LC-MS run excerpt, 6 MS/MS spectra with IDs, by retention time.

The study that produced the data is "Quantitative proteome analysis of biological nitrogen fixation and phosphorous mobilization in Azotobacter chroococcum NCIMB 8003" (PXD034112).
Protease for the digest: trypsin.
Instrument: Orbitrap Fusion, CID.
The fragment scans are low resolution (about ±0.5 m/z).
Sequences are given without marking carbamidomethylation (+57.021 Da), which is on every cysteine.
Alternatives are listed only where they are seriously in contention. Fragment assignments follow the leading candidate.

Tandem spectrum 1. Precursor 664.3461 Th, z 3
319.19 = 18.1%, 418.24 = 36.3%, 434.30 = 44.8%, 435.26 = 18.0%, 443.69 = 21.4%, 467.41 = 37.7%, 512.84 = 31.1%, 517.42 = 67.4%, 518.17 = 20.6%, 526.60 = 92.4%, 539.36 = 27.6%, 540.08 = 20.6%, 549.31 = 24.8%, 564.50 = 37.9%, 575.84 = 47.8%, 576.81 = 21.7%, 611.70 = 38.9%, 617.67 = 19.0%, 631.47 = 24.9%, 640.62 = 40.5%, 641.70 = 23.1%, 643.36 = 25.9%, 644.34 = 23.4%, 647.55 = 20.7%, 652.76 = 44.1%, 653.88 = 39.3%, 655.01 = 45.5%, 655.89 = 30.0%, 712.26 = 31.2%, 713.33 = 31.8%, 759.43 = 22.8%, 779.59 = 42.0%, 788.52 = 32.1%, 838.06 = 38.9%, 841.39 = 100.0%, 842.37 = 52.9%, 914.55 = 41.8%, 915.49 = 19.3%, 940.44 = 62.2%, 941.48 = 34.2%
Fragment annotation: 434.30 y4, 435.26 y4 iso1, 526.60 b10^2+, 539.36 y9^2+, 549.31 y5, 575.84 b11^2+, 631.47 b12-H2O^2+, 640.62 b12^2+, 712.26 y6, 779.59 b14^2+, 841.39 y7, 842.37 y7 iso1, 914.55 b9, 915.49 b9 iso1, 940.44 y8, 941.48 y8 iso1
Plausible peptides:
1. ARGITINTSHVEYDSATR: highly likely
Modifications: none | Theoretical neutral mass: 1989.9868 Da | Intensity explained: 49% | Backbone bonds with an ion: 6 of 17 | Residues whose order the peaks leave open: A1-S9, S15-R18

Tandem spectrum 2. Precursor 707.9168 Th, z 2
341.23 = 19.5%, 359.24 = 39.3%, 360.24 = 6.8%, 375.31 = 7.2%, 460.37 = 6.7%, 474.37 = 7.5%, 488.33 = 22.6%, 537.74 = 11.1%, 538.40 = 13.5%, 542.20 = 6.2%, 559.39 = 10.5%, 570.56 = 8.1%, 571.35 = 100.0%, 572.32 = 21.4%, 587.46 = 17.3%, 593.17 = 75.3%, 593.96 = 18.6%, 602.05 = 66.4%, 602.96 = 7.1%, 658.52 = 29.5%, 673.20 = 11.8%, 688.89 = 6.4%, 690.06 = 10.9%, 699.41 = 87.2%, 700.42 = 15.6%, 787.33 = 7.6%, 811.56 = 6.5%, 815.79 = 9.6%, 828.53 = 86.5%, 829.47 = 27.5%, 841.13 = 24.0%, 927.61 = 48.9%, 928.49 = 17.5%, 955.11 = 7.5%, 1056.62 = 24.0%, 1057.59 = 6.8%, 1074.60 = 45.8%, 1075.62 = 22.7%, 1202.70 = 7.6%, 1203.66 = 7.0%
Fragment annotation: 341.23 b3, 359.24 y3, 360.24 y3 iso1, 460.37 a4, 474.37 y4, 488.33 b4, 537.74 y9^2+, 559.39 a5, 571.35 y5, 572.32 y5 iso1, 587.46 b5, 602.05 y10^2+, 658.52 y11^2+, 699.41 y6, 700.42 y6 iso1, 811.56 y7-NH3, 828.53 y7, 829.47 y7 iso1, 927.61 y8, 928.49 y8 iso1, 1056.62 b9, 1074.60 y9, 1075.62 y9 iso1, 1202.70 y10, 1203.66 y10 iso1
Plausible peptides:
1. VLQFVEKPDLAR: almost certain
Modifications: none | Theoretical neutral mass: 1413.7980 Da | Intensity explained: 77% | Backbone bonds with an ion: 9 of 11 | Residues whose order the peaks leave open: L10-R12

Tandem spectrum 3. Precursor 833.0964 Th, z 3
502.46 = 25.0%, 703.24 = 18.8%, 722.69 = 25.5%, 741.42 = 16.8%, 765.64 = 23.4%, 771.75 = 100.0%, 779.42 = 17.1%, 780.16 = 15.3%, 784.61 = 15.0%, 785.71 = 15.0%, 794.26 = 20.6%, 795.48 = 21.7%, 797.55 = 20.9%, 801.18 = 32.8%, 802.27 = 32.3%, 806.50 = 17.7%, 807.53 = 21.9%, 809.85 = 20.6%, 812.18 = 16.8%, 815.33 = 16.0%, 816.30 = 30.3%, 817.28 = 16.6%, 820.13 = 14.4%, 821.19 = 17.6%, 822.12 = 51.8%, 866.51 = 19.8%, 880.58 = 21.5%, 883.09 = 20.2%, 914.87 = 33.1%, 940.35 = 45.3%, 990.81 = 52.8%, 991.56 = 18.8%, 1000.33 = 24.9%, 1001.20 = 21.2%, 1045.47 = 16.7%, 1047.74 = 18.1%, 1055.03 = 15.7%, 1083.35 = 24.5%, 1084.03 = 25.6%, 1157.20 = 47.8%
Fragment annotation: 502.46 y9^2+, 722.69 y14^2+ or y21^3+, 771.75 y22^3+, 801.18 y16^2+, 807.53 b16-H2O^2+, 816.30 b16^2+, 866.51 y8, 883.09 y17^2+, 940.35 y18^2+, 990.81 y19^2+, 1055.03 y20^2+, 1083.35 y21^2+
Plausible peptides:
1. GQFGQTNYSAAKAGIHGFTMALAR: highly likely
Modifications: none | Theoretical neutral mass: 2496.2332 Da | Intensity explained: 40% | Backbone bonds with an ion: 9 of 23 | Residues whose order the peaks leave open: G1-Q2, S9-I15, G17-R24

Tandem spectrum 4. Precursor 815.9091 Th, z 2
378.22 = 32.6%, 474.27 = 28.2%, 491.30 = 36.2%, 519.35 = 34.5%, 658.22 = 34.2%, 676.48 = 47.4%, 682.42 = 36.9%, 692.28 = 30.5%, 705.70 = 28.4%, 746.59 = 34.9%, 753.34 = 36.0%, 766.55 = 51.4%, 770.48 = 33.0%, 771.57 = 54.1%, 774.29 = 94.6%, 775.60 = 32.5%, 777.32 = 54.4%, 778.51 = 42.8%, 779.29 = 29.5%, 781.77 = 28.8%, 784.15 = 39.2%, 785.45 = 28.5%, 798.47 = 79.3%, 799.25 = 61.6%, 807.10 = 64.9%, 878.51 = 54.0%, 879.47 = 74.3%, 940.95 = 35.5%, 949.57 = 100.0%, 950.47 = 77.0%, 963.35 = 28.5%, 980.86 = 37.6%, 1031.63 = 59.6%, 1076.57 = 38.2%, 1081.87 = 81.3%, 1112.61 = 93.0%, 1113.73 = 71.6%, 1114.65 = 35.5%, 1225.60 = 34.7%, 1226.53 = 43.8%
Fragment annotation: 519.35 b6, 676.48 y6, 682.42 b7, 753.34 b8, 777.32 y7, 807.10 p-H2O^2+, 878.51 y8, 949.57 y9, 950.47 y9 iso1, 1112.61 y10, 1113.73 y10 iso1, 1225.60 y11
Plausible peptides:
1. AGGGYLYATTDLAAMR: highly likely
Modifications: none | Theoretical neutral mass: 1629.7821 Da | Intensity explained: 36% | Backbone bonds with an ion: 6 of 15 | Residues whose order the peaks leave open: A1-Y5, D11-R16

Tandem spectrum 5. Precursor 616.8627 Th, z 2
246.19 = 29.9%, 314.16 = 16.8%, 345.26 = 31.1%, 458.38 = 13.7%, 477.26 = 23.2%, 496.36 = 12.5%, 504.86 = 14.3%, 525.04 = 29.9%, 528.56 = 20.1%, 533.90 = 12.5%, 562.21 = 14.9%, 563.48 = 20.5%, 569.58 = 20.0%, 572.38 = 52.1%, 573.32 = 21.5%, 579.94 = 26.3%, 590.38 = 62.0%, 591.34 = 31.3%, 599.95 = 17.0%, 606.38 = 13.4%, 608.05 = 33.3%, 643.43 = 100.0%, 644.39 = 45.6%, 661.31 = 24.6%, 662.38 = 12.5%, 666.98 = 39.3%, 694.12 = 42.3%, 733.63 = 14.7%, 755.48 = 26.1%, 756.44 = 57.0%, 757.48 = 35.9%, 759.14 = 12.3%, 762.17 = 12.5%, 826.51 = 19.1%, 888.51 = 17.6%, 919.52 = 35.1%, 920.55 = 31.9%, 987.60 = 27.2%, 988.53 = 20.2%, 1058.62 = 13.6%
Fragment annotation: 246.19 y2, 314.16 b3, 345.26 y3, 458.38 y4, 477.26 b4, 525.04 y9^2+, 572.38 y5, 573.32 y5 iso1, 590.38 b5, 591.34 b5 iso1, 608.05 p-H2O^2+, 643.43 y6, 644.39 y6 iso1, 661.31 b6, 662.38 b6 iso1, 756.44 y7, 757.48 y7 iso1, 888.51 b8, 919.52 y8, 987.60 b9, 988.53 b9 iso1, 1058.62 b10
Plausible peptides:
1. ALEYIANLVAR: almost certain
Modifications: none | Theoretical neutral mass: 1231.6925 Da | Intensity explained: 66% | Backbone bonds with an ion: 9 of 10 | Residues whose order the peaks leave open: A1-L2

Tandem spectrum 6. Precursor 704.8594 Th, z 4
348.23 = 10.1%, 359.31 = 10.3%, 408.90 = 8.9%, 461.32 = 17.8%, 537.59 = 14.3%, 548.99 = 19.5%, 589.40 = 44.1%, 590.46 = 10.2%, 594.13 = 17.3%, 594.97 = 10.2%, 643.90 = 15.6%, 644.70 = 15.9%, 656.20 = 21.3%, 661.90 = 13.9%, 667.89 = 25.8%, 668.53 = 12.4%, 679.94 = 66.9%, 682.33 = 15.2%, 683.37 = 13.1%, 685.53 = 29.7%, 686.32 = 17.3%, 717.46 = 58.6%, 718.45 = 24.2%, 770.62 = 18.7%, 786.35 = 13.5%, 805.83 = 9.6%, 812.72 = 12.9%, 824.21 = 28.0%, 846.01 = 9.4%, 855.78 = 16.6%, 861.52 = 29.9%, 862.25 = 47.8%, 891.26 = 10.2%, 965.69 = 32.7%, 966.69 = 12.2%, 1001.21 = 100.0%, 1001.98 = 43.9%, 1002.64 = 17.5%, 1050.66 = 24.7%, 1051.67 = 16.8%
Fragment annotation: 348.23 y3, 359.31 y6^2+, 408.90 y7^2+, 461.32 y4, 589.40 y5, 590.46 y5 iso1, 667.89 b18^3+, 717.46 y6, 718.45 y6 iso1, 812.72 y22^3+, 965.69 b17^2+, 1001.21 b18^2+, 1002.64 y9, 1050.66 b19^2+
Plausible peptides:
1. SFFDLEKMESASKSNLDAVQQLNSK: highly likely
Modifications: none | Theoretical neutral mass: 2815.3698 Da | Intensity explained: 42% | Backbone bonds with an ion: 8 of 24 | Residues whose order the peaks leave open: S1-F3, D4-L16, N23-K25